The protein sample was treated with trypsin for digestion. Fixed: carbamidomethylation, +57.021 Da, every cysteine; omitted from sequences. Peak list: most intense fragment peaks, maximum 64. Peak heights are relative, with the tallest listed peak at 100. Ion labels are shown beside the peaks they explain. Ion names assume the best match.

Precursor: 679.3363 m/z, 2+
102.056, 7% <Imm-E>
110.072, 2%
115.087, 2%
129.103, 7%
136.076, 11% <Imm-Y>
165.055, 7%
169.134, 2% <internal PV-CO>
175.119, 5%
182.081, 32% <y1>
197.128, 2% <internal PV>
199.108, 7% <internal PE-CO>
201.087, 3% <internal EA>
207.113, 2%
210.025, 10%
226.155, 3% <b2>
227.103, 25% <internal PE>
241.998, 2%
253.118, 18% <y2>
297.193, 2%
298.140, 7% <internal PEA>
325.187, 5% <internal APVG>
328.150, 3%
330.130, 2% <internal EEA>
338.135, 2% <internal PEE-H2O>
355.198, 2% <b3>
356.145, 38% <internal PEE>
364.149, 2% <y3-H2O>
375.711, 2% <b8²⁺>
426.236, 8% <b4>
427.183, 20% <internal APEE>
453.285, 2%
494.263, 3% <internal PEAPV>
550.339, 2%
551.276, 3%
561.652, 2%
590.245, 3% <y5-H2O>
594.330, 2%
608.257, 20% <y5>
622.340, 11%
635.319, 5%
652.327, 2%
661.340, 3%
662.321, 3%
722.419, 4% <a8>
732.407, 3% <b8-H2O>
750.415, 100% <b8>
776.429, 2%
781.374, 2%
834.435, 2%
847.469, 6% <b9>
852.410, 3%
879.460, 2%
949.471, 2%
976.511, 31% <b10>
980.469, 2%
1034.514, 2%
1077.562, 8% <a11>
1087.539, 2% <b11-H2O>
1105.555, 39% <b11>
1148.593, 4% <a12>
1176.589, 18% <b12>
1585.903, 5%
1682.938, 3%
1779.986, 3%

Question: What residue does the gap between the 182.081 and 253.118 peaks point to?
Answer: A difference of 71.037 is observed; it matches alanine (A), residue mass 71.037.

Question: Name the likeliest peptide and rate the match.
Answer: KPEAPVGAPEEAY (confidence 99%)

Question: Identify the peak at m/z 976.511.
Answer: At m/z 976.511: b10, corresponding to the first 10 residues (KPEAPVGAPE), charge 1+.

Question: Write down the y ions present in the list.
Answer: y1, y2 and y5.